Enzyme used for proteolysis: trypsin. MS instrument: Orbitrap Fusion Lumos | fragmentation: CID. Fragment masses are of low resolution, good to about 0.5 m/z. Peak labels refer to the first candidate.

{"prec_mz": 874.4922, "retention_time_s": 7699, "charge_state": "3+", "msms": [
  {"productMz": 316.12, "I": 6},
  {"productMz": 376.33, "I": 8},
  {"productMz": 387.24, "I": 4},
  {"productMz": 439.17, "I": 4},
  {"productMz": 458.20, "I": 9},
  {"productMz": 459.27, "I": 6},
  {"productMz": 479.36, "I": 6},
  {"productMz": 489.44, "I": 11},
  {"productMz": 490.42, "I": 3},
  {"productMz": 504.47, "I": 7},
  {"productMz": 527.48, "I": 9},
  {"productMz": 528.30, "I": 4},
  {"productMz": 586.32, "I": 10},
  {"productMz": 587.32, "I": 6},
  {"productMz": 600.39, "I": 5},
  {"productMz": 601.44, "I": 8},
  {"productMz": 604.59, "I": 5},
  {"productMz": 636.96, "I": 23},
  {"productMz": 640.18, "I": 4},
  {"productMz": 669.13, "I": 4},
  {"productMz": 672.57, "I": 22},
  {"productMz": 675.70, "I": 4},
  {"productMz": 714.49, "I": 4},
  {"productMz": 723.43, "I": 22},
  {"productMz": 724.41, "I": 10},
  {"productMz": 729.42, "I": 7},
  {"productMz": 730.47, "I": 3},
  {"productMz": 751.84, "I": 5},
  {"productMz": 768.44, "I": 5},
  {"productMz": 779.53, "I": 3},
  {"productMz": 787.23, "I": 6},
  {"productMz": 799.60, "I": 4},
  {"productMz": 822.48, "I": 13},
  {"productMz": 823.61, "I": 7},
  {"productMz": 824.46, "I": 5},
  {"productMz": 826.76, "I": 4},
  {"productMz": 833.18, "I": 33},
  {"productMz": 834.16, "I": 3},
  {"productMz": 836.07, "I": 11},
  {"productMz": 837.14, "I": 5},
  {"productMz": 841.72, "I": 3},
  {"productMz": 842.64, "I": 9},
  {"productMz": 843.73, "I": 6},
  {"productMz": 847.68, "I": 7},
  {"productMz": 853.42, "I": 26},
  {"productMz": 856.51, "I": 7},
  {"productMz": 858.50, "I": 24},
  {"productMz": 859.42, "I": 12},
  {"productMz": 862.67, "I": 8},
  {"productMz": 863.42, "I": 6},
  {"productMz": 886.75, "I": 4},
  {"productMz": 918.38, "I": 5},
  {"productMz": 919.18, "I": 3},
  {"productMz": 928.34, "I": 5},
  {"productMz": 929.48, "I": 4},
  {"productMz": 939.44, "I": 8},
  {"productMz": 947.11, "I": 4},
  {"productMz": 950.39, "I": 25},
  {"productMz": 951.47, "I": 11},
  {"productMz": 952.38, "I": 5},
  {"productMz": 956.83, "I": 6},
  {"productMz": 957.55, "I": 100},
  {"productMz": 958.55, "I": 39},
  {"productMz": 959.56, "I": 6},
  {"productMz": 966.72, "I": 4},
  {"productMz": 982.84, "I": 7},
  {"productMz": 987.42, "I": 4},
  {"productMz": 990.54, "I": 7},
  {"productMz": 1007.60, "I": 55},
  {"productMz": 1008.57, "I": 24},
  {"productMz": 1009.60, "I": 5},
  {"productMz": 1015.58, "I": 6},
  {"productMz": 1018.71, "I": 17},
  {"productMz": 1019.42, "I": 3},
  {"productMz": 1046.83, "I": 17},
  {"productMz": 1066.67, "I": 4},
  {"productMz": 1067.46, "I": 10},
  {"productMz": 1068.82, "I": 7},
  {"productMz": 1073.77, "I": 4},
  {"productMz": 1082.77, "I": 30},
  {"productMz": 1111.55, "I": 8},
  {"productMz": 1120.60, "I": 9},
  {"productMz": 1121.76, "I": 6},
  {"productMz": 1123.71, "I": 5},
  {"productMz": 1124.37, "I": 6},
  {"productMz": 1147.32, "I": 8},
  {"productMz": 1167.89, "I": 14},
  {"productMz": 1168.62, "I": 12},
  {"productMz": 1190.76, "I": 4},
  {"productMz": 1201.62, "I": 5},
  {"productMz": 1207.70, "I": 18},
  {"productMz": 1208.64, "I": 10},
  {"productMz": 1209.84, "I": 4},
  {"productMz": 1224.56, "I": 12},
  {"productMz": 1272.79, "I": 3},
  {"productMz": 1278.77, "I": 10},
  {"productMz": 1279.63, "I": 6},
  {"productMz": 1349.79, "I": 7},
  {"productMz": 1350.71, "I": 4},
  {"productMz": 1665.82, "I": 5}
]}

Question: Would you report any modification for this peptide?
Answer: Yes, the peptide has a TMT 6/10/11-plex tag on the N-terminus.

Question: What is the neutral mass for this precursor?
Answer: Subtract 1.00728 from the m/z and multiply the result by 3: 2620.455 Da.

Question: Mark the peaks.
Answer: 957.55 -> b7; 1007.60 -> y9; 958.55 -> b7 isotope; 833.18 -> y16++; 1082.77 -> b19++; 950.39 -> b17++ or y8; 1008.57 -> y9 isotope; 858.50 -> b6; 636.96 -> b10++; 672.57 -> b11++; 723.43 -> y6; 1207.70 -> y11; 1018.71 -> b18++; 1167.89 -> b21++; 822.48 -> y7; 1224.56 -> b22++; 859.42 -> b6 isotope; 586.32 -> y5; 724.41 -> y6 isotope; 1278.77 -> y12; 1208.64 -> y11 isotope; 1120.60 -> y10; 458.20 -> y4; 1111.55 -> y21++ or b20++; 601.44 -> b9++; 1147.32 -> y22++; 1349.79 -> y13; 823.61 -> y7 isotope; 729.42 -> b5; 990.54 -> y9-NH3; 1121.76 -> y10 isotope; 1279.63 -> y12 isotope; 600.39 -> b4; 604.59 -> y11++; 1201.62 -> b9; 1350.71 -> y13 isotope; 947.11 -> y18++; 730.47 -> b5 isotope; 1272.79 -> b10

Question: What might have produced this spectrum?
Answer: (+229.16)-VASLEEVPFAAASIGQVHQGLLR (prob. 0.99)

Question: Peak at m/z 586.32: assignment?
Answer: m/z 586.32 is y5: the last 5 residues (QGLLR), charge 1+.

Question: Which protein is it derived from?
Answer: Atypical kinase COQ8B, mitochondrial (COQ8B, Q96D53), residues 207 to 229.